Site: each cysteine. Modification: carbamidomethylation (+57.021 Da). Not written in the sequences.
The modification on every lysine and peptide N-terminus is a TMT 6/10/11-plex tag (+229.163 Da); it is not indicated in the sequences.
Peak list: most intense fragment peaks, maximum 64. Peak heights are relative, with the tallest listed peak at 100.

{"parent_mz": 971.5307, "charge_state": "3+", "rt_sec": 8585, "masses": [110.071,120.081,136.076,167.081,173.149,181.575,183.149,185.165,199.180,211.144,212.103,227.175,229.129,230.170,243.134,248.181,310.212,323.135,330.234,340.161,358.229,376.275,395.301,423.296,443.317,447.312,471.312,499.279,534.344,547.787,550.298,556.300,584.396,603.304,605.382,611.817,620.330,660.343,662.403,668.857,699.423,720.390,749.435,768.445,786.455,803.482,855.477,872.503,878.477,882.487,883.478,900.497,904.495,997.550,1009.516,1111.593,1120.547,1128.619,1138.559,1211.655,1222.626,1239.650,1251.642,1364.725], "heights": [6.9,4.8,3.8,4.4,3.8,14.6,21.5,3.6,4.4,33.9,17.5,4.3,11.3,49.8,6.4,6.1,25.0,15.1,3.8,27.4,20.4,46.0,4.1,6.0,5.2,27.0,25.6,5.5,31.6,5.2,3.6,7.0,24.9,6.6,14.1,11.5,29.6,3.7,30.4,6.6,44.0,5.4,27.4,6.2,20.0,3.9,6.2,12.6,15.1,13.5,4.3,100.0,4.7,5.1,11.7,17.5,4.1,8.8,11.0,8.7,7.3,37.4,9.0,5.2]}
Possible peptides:
1. QLIDSNPNQPLVILEMESGASAK (confidence 99%)
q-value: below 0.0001 | Protein match: Alanine--tRNA ligase, cytoplasmic (Aars1, Q8BGQ7) | Species: Mus musculus | Neutral mass: 2911.570 Da | Residues the ladder does not order: P10-V12
Identified fragments: 900.497 is b6; 230.170 is cleaved tag; 376.275 is y1; 699.423 is b4; 1239.650 is b9; 211.144 is internal PL; 534.344 is y3; 662.403 is y5; 340.161 is internal PNQ; 749.435 is y6; 447.312 is y2; 471.312 is b2; 310.212 is internal PLV; 584.396 is b3; 183.149 is internal PL-CO; 358.229 is b1; 786.455 is b5; 212.103 is internal NP; 1111.593 is b8; 878.477 is y7; 605.382 is y4; 882.487 is b6-H2O; 872.503 is a6; 1009.516 is y8; 1138.559 is y9; 1251.642 is y10; 1211.655 is a9; 1222.626 is b9-NH3; 243.134 is internal LE; 768.445 is b5-H2O; 423.296 is internal PLVI; 1364.725 is y11; 443.317 is a2; 997.550 is b7; 199.180 is internal LI-CO; 227.175 is internal LI; 883.478 is b6-NH3; 1120.547 is y9-H2O; 330.234 is a1; 550.298 is internal PNQPL

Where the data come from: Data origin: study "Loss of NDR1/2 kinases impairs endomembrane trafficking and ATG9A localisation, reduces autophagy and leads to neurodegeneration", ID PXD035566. Origin (species): Mus musculus. Sample conditions: strain: C57BL/6J background; material: hippocampus; time: postnatal day 20; extract: total proteome (phospho-enrichment flow-through), high-pH reversed-phase fraction; tmt mix: 5 control and 5 Ndr1/2 double knockout hippocampi; fraction: high-pH fraction 4. Peptides were generated by digestion with trypsin. The peptide ions were fragmented by HCD; the mass spectrometer was Orbitrap Eclipse.